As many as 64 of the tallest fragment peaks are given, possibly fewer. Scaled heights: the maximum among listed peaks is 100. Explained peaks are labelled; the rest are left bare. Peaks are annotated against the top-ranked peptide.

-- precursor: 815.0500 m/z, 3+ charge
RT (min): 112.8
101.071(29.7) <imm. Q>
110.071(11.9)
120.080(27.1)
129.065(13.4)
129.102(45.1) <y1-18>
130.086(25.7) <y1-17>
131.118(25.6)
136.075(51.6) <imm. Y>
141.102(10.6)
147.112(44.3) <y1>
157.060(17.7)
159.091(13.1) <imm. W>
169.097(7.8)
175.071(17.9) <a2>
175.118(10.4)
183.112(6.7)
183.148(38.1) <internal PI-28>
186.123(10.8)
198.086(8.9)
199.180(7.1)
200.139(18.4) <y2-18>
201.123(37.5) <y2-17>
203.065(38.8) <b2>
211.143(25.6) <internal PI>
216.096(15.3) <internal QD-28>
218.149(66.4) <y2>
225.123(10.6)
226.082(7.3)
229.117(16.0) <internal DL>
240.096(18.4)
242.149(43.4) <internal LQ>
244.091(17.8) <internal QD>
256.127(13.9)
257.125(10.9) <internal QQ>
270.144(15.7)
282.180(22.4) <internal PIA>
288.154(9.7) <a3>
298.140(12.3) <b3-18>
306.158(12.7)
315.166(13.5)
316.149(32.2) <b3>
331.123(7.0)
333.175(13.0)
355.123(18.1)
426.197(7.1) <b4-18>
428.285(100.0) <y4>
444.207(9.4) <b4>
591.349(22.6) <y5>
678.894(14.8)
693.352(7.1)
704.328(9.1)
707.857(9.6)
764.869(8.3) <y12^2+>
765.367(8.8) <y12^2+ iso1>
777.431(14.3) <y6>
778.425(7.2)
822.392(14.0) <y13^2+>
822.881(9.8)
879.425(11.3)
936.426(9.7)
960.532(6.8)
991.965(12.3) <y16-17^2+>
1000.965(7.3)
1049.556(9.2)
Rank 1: SDLQQDLDDSNYSK[Carbamidomethyl]WYPIAK
Probability: 65%
Could also be: nothing close
Neutral mass: 2442.128 Da

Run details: Cleaved with trypsin. The fragmentation method was HCD, and the measurements were made on Q Exactive.